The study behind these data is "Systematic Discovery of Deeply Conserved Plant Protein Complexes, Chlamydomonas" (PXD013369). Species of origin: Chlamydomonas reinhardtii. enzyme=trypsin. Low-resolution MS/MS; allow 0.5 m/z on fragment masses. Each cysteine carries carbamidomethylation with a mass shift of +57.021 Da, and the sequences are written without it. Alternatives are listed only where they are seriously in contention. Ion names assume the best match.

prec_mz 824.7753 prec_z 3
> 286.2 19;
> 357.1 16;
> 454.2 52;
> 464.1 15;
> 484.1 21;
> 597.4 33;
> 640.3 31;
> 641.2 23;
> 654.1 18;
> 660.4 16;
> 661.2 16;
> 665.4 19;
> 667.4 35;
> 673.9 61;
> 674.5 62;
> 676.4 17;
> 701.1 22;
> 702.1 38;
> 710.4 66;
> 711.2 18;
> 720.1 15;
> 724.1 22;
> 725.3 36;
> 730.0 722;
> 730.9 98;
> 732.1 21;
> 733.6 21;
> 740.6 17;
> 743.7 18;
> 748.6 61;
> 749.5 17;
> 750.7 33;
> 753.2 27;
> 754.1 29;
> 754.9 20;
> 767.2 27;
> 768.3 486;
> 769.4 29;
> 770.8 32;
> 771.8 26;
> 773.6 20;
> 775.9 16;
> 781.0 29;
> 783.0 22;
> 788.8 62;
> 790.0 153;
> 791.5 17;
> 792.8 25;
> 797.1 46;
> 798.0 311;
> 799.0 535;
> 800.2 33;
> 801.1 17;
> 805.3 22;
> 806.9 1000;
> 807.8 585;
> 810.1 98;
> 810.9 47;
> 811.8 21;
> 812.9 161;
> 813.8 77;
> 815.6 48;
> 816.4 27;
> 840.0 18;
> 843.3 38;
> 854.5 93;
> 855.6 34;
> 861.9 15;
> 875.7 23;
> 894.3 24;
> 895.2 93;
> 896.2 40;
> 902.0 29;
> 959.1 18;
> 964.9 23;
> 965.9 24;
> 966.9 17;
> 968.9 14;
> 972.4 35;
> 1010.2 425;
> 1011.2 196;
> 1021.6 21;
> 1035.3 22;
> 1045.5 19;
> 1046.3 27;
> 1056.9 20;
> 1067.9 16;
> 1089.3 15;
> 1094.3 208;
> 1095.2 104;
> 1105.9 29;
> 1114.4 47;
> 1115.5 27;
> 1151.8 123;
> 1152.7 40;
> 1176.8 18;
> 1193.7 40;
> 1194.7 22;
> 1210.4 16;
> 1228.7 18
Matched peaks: b5 454.2, y21+++ 730.0, y13++ 732.1, y22+++ 768.3, b16++ 810.1, y8 854.5, y8 iso1 855.6, y16++ 875.7, y19++ 1010.2, y21++ 1094.3, y22++ 1151.8, y11 1193.7, y11 iso1 1194.7
Match: GIDPAPGDESARLPELPVALLDAR 90%
Modifications: none | Elemental formula: C108H178N30O36 | Calculated monoisotopic mass: 2471.3020 Da | Cleavages seen: 7 of 23 | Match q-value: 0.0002 | From protein: Large ribosomal subunit protein bL21m (CHLRE_09g388550v5, A0A2K3DDN8) | Position in protein: 317-340 | Taxon: Chlamydomonas reinhardtii